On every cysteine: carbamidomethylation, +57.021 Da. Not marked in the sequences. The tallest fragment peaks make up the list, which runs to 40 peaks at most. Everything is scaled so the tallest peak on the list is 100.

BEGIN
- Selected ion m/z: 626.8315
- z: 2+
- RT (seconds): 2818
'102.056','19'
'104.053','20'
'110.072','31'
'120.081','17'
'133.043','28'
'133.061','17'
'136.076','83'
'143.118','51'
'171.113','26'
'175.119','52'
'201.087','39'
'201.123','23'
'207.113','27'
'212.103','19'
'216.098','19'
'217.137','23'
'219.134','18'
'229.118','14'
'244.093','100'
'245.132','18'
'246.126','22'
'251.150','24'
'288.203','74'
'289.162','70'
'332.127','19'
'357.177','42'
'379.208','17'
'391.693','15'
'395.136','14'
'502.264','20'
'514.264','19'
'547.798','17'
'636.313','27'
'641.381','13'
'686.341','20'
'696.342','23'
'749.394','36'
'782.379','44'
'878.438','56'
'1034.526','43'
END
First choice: IHQQELEVGIS (near certain, 99%)
Elemental formula: C54H89N15O19
Calculated monoisotopic mass: 1251.6459 Da
Error: +2.0 ppm
Backbone bonds with an ion: 6 of 10
Protein: Utrophin (UTRN, P46939)
Protein's organism: Homo sapiens
Observed mass: 1251.648 Da
Annotated peaks:
219.134 y(2) +IS
251.150 b(2) +IH
379.208 b(3) +Q
636.313 b(5) +QE
749.394 b(6) +L
878.438 b(7) +E
1034.526 b(9) +VG
201.123 y(2)-H2O
102.056 imm(E)
110.072 imm(H)

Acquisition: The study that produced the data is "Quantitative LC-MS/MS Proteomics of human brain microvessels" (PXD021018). The sample was taken from Homo sapiens. Recorded for this sample: material: brain microvessels; extract: tryptic peptides (FASP). Protein cleavage by trypsin. Setup: Q Exactive HF, HCD.